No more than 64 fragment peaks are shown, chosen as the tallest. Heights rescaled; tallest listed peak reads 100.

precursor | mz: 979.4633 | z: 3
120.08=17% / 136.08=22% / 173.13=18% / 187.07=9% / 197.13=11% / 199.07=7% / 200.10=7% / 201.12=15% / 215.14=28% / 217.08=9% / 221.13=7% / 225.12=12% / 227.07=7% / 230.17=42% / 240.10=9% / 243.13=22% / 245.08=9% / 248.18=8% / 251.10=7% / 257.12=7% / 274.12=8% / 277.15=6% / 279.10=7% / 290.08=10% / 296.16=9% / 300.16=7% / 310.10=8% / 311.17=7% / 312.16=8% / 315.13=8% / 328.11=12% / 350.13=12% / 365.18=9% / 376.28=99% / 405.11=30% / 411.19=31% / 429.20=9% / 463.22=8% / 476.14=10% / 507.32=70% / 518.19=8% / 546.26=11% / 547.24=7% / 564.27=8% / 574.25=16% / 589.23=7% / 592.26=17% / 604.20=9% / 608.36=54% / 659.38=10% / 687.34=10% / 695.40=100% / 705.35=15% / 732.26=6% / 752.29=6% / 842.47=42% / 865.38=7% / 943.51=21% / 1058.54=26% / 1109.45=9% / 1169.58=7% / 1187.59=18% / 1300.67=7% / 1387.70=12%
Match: ELADYLC[+57.0215]EDAQQLSLEDTFSTMK[+229.1629], 0.99
Mods: carbamidomethylation on C7 and a TMT 6/10/11-plex tag on K23
Molecular formula: C123[13C]4H199N28[15N]O46S2
Share of listed intensity explained: 88%
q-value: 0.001
From protein: Inverted formin-2 (INF2, Q27J81)
Residues: 892-914
Species: Homo sapiens
Measured neutral mass: 2935.368 Da
Interpreted peaks:
ion	m/z
F immonium	120.08
Y immonium	136.08
LS-28 internal	173.13
AD internal	187.07
DT-18 internal	199.07
AQ internal	200.10
LS internal	201.12
a2	215.14
DT internal	217.08
b2-18	225.12
ED-18 internal	227.07
cleaved tag	230.17
b2	243.13
ED internal	245.08
DY-28 internal	251.10
QQ internal	257.12
LC[+57.0215] internal	274.12
YL internal	277.15
DY internal	279.10
C[+57.0215]E internal	290.08
b3-18	296.16
LAD internal	300.16
DAQ internal	315.13
ADY internal	350.13
y1	376.28
C[+57.0215]ED internal	405.11
b4-18	411.19
b4	429.20
LADY internal	463.22
C[+57.0215]EDA internal	476.14
y2	507.32
LC[+57.0215]ED internal	518.19
a5	564.27
b5-18	574.25
b5	592.26
y3	608.36
b6-18	687.34
y4	695.40
b6	705.35
y5	842.47
b7	865.38
y6	943.51
y7	1058.54
b9	1109.45
y8-18	1169.58
y8	1187.59
y9	1300.67
y10	1387.70

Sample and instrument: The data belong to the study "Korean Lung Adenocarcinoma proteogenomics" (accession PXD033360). Origin (species): Homo sapiens. Conditions of this sample: material: lung tissue; clinical group: never-smoker lung adenocarcinoma without EGFR or ALK alteration; extract: tryptic peptides, high-pH reversed-phase fraction, global proteome; fraction: 18. Protease: trypsin. Acquired on Q Exactive with HCD.